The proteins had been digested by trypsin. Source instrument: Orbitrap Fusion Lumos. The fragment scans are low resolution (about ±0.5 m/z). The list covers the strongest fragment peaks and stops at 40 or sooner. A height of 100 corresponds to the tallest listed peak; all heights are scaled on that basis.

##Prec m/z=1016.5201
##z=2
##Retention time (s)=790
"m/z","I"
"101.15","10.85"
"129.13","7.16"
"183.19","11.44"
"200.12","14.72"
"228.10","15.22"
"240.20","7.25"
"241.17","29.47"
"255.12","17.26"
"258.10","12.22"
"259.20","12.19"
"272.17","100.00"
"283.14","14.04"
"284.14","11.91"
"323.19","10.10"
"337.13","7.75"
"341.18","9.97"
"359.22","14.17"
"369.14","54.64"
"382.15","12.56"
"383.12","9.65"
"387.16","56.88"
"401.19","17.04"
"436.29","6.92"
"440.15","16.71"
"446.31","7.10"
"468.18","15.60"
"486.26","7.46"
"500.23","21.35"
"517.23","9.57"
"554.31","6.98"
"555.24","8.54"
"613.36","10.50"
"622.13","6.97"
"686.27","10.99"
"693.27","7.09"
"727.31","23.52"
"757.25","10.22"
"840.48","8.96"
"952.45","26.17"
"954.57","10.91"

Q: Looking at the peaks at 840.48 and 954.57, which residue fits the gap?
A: The spacing of 114.09 matches asparagine (N), whose residue mass is 114.04.

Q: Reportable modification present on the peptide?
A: The answer is no.

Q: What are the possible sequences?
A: EEQVSTLYQNINLVEPR (0.99)

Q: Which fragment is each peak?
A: 241.17 = b2-H2O, 255.12 = y2-NH3, 272.17 = y2, 359.22 = a3, 369.14 = b3-H2O, 387.16 = b3, 401.19 = y3, 468.18 = b4-H2O, 486.26 = b4, 500.23 = y4, 555.24 = b5-H2O, 613.36 = y5, 727.31 = y6, 840.48 = y7, 952.45 = y16++, 954.57 = y8

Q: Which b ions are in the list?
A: b3 and b4.

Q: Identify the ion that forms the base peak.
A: The ion y2 accounts for m/z 272.17: the last 2 residues (PR), charge 1+.

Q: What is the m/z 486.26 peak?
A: That peak, m/z 486.26, is b4: the first 4 residues (EEQV), charge 1+.